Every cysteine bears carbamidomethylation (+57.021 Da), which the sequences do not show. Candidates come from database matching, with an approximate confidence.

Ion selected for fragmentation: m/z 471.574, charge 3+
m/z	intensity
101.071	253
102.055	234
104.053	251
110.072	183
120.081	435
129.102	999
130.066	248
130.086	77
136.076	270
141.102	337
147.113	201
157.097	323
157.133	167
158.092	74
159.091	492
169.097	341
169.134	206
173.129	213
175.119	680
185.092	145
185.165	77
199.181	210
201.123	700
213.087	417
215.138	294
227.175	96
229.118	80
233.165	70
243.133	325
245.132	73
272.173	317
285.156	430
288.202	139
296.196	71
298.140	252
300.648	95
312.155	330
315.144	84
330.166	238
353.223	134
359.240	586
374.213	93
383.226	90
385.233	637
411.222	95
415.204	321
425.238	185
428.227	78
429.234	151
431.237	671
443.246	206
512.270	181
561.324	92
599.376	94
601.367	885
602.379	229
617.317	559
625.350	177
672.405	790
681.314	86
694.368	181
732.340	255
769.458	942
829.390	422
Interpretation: GVQWIPDWGQAR
Certainty: confident, 99%
Modified residues: none
Elemental formula: C65H93N19O17
Bond coverage: 8 of 11
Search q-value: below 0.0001
Organism: Escherichia coli
Measured neutral mass: 1411.700 Da
Order not fixed by the main ion series: G1-V2, W4-I5, Q10-A11
Interpreted peaks: imm Q at 101.071; a2 at 129.102; b2 at 157.097; y1-NH3 at 158.092; imm W at 159.091; y1 at 175.119; b3 at 285.156; y5-NH3 2+ at 300.648; y3 at 374.213; y7 2+ at 415.204; QWI internal at 428.227; y4 at 431.237; y5 at 617.317; y6 at 732.340; y7 at 829.390

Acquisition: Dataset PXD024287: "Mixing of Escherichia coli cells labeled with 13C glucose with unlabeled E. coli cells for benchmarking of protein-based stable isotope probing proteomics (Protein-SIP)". Species: Escherichia coli. Sample conditions: strain: K-12; material: cell pellet; medium: M9 minimal medium with glucose. For digestion, trypsin was used. Acquisition details: instrument Q Exactive Plus, fragmentation HCD.